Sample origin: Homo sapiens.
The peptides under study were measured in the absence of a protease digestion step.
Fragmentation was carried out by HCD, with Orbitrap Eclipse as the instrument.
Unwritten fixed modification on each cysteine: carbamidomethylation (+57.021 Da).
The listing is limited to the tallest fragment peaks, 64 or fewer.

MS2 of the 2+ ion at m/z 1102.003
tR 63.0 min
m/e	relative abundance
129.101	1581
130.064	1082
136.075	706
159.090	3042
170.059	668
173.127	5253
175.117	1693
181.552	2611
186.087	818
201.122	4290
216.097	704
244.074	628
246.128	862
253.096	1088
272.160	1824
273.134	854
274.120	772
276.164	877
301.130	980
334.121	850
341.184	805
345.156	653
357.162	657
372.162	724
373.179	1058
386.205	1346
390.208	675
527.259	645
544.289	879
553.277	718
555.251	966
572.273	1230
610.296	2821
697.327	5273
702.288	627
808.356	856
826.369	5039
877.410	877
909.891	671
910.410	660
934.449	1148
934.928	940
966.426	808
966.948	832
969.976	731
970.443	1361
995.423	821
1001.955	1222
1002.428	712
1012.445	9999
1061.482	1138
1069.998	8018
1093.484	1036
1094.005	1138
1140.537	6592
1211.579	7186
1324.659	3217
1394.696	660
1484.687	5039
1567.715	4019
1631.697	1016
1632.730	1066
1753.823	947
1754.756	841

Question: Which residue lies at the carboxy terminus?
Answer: Arginine, written R.

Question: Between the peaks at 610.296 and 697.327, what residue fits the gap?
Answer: Here the gap is 87.031, a match for serine (S) with its residue mass of 87.032.

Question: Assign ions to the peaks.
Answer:
mz,ion
175.117,y1+
276.164,y2+
390.208,y3+
553.277,y4+
610.296,y5+
697.327,y6+
826.369,y7+
1012.445,y8+
1140.537,y9+
1211.579,y10+
1324.659,y11+
1484.687,y12+
966.426,y15++
1001.955,y16++
201.122,b2+
272.160,b3+
386.205,b4+
572.273,b5+
373.179,y3-NH3+
808.356,y7-H2O+
995.423,y8-NH3+
555.251,b5-NH3+
702.288,b6-NH3+
1632.730,b14-H2O+
173.127,a2+
544.289,a5+
1069.998,precursor-CH4SO++
1093.484,precursor-NH3++
186.087,int. AN
216.097,int. NT
246.128,int. CL-CO
273.134,int. NW-CO
274.120,int. CL
301.130,int. NW
334.121,int. WM(ox)
345.156,int. CLA
372.162,int. ANW
136.075,imm Y
159.090,imm W

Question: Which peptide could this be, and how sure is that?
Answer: SLANWM(ox)CLAKWESGYNTR [99%]

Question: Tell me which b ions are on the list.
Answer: b2, b3, b4 and b5.

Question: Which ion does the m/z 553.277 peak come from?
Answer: The peak at m/z 553.277 comes from y4+, that is, the last 4 residues (YNTR), charge 1+.

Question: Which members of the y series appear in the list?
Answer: y1, y2, y3, y4, y5, y6, y7, y8, y9, y10, y11, y12, y15 and y16.

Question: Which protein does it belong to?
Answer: Lysozyme C (LYZ, P61626), residues 42 to 59.